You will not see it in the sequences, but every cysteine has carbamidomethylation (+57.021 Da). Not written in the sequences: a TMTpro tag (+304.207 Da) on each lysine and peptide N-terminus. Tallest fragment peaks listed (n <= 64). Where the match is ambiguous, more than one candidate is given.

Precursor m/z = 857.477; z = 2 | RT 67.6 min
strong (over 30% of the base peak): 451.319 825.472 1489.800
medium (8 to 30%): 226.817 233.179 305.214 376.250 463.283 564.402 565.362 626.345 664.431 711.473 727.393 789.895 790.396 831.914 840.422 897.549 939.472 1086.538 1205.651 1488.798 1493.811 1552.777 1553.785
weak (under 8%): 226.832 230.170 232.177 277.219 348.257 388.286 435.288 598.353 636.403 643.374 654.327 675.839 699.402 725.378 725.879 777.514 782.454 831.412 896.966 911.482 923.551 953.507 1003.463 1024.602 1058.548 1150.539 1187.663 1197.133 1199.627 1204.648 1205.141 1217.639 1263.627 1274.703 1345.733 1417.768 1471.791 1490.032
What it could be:
- ASYTM(+15.99)EFLK [0.90]
PTMs: oxidation on M5 | Calculated mass: 1712.9304 Da | Matched intensity: 46%
What each peak is: 305.214 cleaved tag | 348.257 a(1) | 376.250 b(1) | 435.288 a(2) | 451.319 y(1) | 463.283 b(2) | 564.402 y(2) | 598.353 a(3) | 626.345 b(3) | 699.402 a(4) | 711.473 y(3) | 727.393 b(4) | 825.472 precursor-CH4SO^2 | 923.551 y(5)-CH4SO | 939.472 b(6)-CH4SO | 1003.463 b(6) | 1024.602 y(6)-CH4SO | 1086.538 b(7)-CH4SO | 1150.539 b(7) | 1187.663 y(7)-CH4SO | 1199.627 b(8)-CH4SO | 1263.627 b(8)

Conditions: enzyme=trypsin. Run on Orbitrap Fusion Lumos.